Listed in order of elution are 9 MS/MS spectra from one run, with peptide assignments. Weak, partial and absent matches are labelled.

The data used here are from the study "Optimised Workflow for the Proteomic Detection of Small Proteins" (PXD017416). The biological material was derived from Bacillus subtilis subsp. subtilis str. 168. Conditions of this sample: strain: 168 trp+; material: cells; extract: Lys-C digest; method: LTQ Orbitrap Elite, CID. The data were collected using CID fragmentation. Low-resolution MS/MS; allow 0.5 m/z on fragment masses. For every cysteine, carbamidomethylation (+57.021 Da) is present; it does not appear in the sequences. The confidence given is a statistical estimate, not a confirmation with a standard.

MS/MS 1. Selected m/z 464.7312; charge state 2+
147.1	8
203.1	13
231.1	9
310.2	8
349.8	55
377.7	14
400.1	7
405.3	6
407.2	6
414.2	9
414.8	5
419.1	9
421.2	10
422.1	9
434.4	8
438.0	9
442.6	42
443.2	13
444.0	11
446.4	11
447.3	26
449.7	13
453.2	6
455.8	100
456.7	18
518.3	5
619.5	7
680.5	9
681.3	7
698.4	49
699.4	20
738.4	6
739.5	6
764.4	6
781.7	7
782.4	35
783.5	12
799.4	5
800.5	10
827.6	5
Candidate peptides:
1) TEMRTYK	leaning
Fragment assignments: {"455.8": "prec-H2O++", "349.8": "y5++", "698.4": "y5", "782.4": "b6", "699.4": "y5 isotope", "203.1": "a2", "783.5": "b6 isotope", "231.1": "b2", "414.2": "y6++", "310.2": "y2", "147.1": "y1", "619.5": "b5", "405.3": "y6-H2O++", "764.4": "b6-H2O", "518.3": "b4", "827.6": "y6"}

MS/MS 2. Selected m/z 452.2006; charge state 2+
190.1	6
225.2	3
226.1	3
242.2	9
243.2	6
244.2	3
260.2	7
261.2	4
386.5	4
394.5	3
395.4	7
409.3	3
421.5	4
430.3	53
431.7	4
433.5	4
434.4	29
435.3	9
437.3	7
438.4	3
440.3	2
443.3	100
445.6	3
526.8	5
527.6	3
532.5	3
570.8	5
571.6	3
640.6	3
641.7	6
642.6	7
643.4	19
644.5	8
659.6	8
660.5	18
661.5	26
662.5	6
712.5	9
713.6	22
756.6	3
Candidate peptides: not identified

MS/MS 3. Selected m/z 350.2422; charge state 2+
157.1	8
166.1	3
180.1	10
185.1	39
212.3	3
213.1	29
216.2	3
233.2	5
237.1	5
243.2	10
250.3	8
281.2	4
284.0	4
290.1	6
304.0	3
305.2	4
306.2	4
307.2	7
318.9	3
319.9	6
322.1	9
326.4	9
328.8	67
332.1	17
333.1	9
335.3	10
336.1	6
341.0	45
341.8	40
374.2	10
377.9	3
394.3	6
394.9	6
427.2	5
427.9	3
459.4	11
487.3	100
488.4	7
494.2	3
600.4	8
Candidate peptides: not identified

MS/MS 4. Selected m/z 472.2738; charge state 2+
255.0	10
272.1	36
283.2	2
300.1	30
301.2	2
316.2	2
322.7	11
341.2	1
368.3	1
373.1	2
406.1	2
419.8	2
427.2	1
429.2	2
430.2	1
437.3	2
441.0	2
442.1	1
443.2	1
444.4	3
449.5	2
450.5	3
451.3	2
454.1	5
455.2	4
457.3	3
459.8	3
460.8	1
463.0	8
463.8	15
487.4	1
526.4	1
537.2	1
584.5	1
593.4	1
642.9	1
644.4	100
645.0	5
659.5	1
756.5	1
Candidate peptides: no peptide assigned

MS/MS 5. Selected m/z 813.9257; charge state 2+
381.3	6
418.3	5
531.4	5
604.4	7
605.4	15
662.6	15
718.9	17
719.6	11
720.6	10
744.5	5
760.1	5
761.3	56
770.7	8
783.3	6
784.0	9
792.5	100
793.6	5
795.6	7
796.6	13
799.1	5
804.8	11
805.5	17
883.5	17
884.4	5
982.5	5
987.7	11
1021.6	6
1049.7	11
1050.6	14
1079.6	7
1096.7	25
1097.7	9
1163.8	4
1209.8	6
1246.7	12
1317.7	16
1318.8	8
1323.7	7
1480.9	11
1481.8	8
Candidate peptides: no confident match

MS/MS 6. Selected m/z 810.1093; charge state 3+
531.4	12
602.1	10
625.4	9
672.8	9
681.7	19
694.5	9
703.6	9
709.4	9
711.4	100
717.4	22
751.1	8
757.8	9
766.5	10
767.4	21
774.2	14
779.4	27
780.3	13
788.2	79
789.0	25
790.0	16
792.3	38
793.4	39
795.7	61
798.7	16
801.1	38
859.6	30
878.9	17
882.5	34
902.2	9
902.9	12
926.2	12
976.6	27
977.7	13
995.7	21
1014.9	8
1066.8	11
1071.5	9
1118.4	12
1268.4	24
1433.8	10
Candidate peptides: no confident match

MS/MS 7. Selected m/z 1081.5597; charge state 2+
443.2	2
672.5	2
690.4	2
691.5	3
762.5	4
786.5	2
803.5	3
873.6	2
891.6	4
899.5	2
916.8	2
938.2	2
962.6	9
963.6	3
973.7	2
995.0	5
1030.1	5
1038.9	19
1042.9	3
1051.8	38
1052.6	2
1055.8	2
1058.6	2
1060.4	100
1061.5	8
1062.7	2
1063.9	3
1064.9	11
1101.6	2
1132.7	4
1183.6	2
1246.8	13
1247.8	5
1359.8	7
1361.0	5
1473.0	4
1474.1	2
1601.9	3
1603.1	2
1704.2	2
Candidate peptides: no confident match

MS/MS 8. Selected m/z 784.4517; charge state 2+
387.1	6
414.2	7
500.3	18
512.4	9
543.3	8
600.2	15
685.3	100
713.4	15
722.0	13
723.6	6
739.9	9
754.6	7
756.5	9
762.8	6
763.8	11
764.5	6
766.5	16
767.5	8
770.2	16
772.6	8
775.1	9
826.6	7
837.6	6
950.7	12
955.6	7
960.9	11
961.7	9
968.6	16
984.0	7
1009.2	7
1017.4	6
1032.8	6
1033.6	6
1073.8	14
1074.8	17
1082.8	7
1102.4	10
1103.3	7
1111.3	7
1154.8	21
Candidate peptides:
1) IVSVTLELLGEPALN	confident
Backbone bonds with an ion: 7 of 14
Order not fixed by the main ion series: I1-T5, P12-N15
Fragment assignments: {"1154.8": "b11", "500.3": "b5", "968.6": "b9", "600.2": "y6", "713.4": "y7", "950.7": "b9-H2O", "543.3": "y5", "826.6": "y8", "955.6": "y9", "414.2": "y4", "837.6": "b8-H2O"}

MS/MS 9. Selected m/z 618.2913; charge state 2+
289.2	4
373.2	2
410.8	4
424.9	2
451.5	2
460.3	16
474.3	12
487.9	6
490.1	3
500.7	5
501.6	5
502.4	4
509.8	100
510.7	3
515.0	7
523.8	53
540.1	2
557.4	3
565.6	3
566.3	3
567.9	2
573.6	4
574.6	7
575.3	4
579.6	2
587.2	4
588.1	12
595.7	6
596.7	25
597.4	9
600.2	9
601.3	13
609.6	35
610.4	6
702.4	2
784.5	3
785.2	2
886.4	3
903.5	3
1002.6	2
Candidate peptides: no reliable match